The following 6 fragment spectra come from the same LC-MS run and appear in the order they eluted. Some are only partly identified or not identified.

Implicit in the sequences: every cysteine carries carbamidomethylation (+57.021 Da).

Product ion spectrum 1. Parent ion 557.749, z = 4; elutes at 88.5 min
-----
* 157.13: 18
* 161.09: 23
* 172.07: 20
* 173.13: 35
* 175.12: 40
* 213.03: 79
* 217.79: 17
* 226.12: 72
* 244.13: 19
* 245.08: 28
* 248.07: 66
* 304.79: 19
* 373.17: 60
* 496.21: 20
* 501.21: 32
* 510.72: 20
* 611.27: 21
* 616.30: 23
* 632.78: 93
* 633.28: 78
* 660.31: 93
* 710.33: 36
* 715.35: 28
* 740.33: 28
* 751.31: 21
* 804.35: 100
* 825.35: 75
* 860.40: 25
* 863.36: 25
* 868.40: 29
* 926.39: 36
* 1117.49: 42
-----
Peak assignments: 860.40 y8, 510.72 y9(2+), 1117.49 y10, 373.17 y10(3+), 632.78 y11(2+), 804.35 y14(2+), 868.40 y15(2+), 660.31 y18(3+), 248.07 b2, 863.36 b8, 244.13 y3-NH3, 245.08 internal-ED
Top candidate: SCGSVKEDVFPCERPGCGGK picked at isotope +2, 0.90
Formula: C90H144N28O32S3 | Share of listed intensity explained: 45% | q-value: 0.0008 | Precursor neutral mass: 2226.967 Da (M+2 peak) | Order taken from the database: S1-C2, G3-V5, E7-D8, E13-K20

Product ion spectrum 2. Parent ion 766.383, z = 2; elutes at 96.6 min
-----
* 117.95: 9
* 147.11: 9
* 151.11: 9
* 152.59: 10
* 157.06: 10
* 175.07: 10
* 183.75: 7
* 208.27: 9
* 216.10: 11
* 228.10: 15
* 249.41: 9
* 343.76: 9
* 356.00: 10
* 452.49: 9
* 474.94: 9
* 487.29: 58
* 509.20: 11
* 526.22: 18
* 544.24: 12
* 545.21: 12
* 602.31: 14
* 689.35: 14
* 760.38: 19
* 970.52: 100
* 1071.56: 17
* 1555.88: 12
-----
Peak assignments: 147.11 y1, 487.29 y5, 602.31 y6, 689.35 y7, 760.38 y8, 970.52 y10, 1071.56 y11, 175.07 b2, 157.06 b2-H2O, 228.10 b3-H2O, 544.24 b6-H2O, 545.21 b6-NH3, 216.10 internal-NT
Top candidate: SSANTTPIASN(deam)GPSVK, 0.98
Formula: C63H106N18O26 | Share of listed intensity explained: 70% | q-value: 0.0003 | Precursor neutral mass: 1530.751 Da | Order taken from the database: A3-T5, P7-I8, G12-V15

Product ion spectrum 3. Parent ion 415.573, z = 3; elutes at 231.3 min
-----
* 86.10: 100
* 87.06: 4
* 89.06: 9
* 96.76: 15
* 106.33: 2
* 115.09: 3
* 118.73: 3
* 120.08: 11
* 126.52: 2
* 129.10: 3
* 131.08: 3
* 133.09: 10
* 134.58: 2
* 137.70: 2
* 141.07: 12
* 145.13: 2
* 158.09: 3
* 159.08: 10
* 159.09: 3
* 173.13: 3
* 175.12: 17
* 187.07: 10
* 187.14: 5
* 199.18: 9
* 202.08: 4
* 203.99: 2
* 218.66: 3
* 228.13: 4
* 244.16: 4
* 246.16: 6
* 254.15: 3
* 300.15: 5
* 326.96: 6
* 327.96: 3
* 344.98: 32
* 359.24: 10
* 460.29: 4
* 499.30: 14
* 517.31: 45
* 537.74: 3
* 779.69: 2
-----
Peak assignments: 175.12 y1, 246.16 y2, 359.24 y3, 460.29 y4, 517.31 y5, 187.07 b2, 300.15 b3, 158.09 y1-NH3, 499.30 y5-H2O, 159.08 a2, 202.08 internal-NS, 228.13 internal-IN, 86.10 Imm-L/I, 87.06 Imm-N
Top candidate: ADLINSLGTIAR picked at isotope +1, 0.99
Formula: C53H94N16O18 | Share of listed intensity explained: 60% | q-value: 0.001 | Precursor neutral mass: 1243.697 Da (M+1 peak) | Order taken from the database: A1-D2, I4-L7

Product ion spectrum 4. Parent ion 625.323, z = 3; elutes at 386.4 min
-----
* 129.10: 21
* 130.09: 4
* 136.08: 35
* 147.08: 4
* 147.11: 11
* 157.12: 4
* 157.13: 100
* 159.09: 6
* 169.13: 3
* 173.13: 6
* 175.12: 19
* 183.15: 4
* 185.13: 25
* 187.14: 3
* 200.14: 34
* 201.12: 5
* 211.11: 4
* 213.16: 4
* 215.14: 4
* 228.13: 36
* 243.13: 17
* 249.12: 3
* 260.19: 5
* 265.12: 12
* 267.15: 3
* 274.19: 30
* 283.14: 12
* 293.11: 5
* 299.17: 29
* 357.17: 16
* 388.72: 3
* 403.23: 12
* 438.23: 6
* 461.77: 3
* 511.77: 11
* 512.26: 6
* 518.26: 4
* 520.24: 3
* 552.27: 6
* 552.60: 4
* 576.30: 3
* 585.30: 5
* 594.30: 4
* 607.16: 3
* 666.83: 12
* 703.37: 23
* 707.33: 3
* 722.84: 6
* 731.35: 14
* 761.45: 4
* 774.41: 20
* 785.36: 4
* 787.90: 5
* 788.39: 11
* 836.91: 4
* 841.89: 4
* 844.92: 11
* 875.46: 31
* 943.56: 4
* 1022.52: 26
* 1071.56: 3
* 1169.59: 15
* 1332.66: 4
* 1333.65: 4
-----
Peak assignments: 175.12 y1, 274.19 y2, 403.23 y3, 518.26 y4, 703.37 y6, 774.41 y7, 875.46 y8, 438.23 y8(2+), 1022.52 y9, 511.77 y9(2+), 1169.59 y10, 585.30 y10(2+), 1332.66 y11, 666.83 y11(2+), 731.35 y12(2+), 787.90 y13(2+), 844.92 y14(2+), 185.13 b2, 299.17 b3, 576.30 y10-H2O(2+), 722.84 y12-NH3(2+), 157.13 a2, 200.14 internal-LN-CO, 215.14 internal-LE-CO, 228.13 internal-LN, 243.13 internal-LE, 249.12 internal-FT, 265.12 internal-EY-CO, 293.11 internal-EY, 357.17 internal-NLE, 520.24 internal-NLEY, 136.08 Imm-Y
Top candidate: ALNLEYFFTAGKDEVR picked at isotope +1, 0.99
Formula: C86H129N21O26 | Share of listed intensity explained: 77% | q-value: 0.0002 | Precursor neutral mass: 1872.947 Da (M+1 peak) | Order taken from the database: A1-L2, G11-K12

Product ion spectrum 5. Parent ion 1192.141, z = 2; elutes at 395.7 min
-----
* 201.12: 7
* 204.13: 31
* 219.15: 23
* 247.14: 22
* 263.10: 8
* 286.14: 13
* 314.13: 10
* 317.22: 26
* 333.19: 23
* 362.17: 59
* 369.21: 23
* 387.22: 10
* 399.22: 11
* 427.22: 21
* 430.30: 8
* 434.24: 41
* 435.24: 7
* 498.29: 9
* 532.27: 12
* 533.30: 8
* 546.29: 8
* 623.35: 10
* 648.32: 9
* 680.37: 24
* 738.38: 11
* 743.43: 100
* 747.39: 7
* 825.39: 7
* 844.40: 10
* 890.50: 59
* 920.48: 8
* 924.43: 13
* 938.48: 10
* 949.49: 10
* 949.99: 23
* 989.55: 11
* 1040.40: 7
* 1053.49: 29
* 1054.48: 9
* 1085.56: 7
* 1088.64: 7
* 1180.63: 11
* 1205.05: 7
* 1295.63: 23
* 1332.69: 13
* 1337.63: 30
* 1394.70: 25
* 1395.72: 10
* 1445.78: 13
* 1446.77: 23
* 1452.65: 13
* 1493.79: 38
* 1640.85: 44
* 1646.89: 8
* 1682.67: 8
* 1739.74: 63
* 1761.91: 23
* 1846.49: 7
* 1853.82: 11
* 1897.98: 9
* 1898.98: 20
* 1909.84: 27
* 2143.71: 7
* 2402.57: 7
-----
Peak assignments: 204.13 y2, 317.22 y3, 430.30 y4, 743.43 y7, 890.50 y8, 989.55 y9, 1088.64 y10, 1332.69 y12, 1445.78 y13, 1897.98 y17, 949.49 y17(2+), 387.22 b4, 623.35 b6, 738.38 b7, 938.48 b9, 1180.63 b11, 1295.63 b12, 648.32 b12(2+), 1394.70 b13, 1493.79 b14, 747.39 b14(2+), 1640.85 b15, 369.21 b4-H2O, 920.48 b9-H2O, 201.12 internal-SI, 219.15 internal-VF-CO, 247.14 internal-VF, 314.13 internal-PSE, 427.22 internal-PSEI, 1898.98 y17 M+1
Top candidate: TLTAVHDSILEDVVFPSEIIGK, 0.75
Precursor neutral mass: 2382.267 Da

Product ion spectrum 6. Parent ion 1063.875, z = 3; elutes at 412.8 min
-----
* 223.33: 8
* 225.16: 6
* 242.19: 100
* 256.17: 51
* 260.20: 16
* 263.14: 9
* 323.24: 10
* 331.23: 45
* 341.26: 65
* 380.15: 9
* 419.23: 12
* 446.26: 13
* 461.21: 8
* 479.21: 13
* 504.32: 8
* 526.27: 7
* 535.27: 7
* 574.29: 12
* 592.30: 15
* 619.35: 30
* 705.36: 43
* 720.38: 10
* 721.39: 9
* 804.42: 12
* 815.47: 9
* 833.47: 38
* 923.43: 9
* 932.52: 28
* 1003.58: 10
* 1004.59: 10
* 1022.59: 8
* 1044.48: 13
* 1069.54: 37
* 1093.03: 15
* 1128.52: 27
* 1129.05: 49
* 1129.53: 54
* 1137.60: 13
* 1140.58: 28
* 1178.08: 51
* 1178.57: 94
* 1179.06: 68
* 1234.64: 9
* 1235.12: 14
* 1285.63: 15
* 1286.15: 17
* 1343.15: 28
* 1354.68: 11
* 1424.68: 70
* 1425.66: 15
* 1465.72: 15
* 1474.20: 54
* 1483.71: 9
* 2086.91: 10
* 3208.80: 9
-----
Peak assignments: 260.20 y2, 331.23 y3, 446.26 y4, 705.36 y6, 804.42 y7, 1069.54 y9, 535.27 y9(2+), 1140.58 y10, 1354.68 y12, 1483.71 y13, 2086.91 y18, 1178.57 y21(2+), 1235.12 y22(2+), 1285.63 y23(2+), 1343.15 y24(2+), 1424.68 y25(2+), 1474.20 y26(2+), 242.19 b2, 341.26 b3, 504.32 b4, 619.35 b5, 833.47 b7, 1003.58 b9, 1129.05 b20(2+), 526.27 y9-H2O(2+), 1465.72 y13-H2O, 225.16 b2-NH3, 323.24 b3-H2O, 815.47 b7-H2O, 263.14 internal-VY, 380.15 internal-YDT, 479.21 internal-VYDT, 1004.59 b9 M+1
Top candidate: LKVYDTIVAVDDQ(deam)LMEDVAHQVCVDALK picked at isotope +1, 0.80 / LKVYDTIVAVDDQLMEDVAHQVCVDALK picked at isotope +2, 0.05
Precursor neutral mass: 3188.603 Da (M+1 peak)

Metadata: Source organism: Trichoplax sp. H2. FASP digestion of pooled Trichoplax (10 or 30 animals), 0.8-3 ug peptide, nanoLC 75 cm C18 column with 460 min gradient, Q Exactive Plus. Sample details: material: whole animals. Proteins were cut into peptides with trypsin. How were the ions fragmented? By HCD.